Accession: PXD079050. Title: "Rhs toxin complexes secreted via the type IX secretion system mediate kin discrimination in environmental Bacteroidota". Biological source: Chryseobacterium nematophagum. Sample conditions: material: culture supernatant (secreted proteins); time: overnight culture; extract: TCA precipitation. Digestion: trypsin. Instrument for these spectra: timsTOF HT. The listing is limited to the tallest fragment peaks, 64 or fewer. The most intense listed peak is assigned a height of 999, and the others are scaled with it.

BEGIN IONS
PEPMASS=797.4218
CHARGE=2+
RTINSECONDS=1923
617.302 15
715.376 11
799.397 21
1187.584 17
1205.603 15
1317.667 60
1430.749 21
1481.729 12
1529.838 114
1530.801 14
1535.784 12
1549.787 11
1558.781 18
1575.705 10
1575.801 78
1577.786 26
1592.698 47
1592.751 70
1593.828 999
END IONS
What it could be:
  FTRPDVM(+15.99)AATVIEK (0.60)
Observed mass: 1592.829 Da
Peak assignments: b5 (617.302), b11 (1205.603), y13-NH3++ (715.376), b11-H2O (1187.584), precursor (1593.828)